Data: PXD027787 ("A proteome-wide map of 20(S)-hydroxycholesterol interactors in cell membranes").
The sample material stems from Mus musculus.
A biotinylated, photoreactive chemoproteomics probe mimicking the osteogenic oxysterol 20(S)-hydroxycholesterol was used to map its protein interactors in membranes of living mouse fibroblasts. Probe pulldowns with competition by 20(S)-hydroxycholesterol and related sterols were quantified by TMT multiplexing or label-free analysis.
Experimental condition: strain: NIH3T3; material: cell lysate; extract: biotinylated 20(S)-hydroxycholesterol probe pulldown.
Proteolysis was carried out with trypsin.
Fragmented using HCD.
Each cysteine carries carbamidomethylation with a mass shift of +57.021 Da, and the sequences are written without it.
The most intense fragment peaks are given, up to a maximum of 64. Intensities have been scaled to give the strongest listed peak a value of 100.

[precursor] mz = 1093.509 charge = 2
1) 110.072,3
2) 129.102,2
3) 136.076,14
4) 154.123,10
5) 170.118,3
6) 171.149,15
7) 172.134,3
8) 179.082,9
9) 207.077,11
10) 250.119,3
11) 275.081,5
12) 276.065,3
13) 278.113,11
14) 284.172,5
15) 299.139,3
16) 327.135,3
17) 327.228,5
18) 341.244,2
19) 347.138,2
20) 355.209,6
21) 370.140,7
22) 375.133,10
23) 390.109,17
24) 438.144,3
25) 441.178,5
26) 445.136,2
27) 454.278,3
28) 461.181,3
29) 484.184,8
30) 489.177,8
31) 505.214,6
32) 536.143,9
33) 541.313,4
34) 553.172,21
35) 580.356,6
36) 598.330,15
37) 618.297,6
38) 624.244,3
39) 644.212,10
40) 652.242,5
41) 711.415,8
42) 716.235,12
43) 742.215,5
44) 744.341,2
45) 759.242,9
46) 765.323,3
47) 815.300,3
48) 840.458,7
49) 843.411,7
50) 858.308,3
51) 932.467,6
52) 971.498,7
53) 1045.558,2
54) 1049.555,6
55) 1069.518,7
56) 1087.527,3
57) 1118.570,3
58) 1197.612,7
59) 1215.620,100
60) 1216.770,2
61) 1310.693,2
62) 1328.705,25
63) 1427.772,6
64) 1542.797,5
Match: (+43.01)-YYNCDVLPFMEIGSVAHK
Posterior probability: 85%
Next best: anything else (confidence 15%)
Molecular formula: C98H144N24O29S2
Share of listed intensity explained: 76%
Neutral mass: 2185.003 Da
Labelled peaks:
mz,ion
110.072,imm H
129.102,y1-H2O
136.076,imm Y
179.082,a1
207.077,b1
250.119,internal-YN-CO
275.081,internal-NC
276.065,internal-CD
278.113,internal-YN
284.172,y2
355.209,y3
370.140,b2
375.133,internal-CDV
390.109,internal-NCD
438.144,internal-YNC
454.278,y4
484.184,b3
489.177,internal-NCDV
505.214,internal-PFME
541.313,y5
553.172,internal-YNCD
598.330,y6
618.297,internal-PFMEI
644.212,b4
711.415,y7
742.215,b5-NH3
759.242,b5
840.458,y8
843.411,y15-NH3++
858.308,b6
971.498,y9
1118.570,y10
1197.612,y11-H2O
1215.620,y11
1310.693,y12-H2O
1328.705,y12
1427.772,y13
1542.797,y14